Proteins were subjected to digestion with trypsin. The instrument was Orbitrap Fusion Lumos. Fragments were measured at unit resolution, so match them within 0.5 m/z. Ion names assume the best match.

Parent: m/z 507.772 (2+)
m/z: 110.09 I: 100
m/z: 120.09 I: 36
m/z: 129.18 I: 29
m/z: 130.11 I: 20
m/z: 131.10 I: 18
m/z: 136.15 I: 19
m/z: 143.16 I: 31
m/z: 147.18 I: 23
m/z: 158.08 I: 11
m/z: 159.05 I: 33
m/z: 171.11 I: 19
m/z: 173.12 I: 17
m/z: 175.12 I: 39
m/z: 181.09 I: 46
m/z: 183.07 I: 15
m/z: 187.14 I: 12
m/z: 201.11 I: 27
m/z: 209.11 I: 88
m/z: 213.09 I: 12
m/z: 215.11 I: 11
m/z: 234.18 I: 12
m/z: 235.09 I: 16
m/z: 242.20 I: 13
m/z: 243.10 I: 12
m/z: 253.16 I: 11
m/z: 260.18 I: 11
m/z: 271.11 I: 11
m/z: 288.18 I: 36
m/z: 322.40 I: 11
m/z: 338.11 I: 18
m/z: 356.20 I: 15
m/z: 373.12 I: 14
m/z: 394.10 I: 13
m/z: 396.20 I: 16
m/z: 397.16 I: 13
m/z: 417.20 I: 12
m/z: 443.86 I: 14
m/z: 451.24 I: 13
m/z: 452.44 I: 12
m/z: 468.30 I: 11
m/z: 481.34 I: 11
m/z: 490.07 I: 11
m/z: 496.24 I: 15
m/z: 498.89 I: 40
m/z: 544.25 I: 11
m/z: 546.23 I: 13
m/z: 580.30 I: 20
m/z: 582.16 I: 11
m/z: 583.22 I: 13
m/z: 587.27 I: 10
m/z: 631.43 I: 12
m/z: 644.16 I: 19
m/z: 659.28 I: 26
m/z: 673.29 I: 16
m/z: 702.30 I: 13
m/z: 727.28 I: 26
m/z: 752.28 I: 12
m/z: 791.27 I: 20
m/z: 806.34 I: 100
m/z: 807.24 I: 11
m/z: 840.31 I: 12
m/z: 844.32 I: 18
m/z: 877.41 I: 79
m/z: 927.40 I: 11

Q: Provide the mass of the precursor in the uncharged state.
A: The m/z less the proton mass (1.00728), all multiplied by 2, is 1013.529 Da.

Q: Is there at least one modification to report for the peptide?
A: No, nothing to report.

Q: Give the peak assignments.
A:
175.12	y1
288.18	y2
417.20	y3
546.23	y4
659.28	y5
806.34	y6
877.41	y7
209.11	b2
356.20	b3
727.28	b6
840.31	b7
158.08	y1-NH3
271.11	y2-NH3
338.11	b3-H2O
451.24	b4-H2O
580.30	b5-H2O
181.09	a2
498.89	prec-H2O++
120.09	imm. F
807.24	y6 M+1

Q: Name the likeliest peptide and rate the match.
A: HAFLEELR (99%)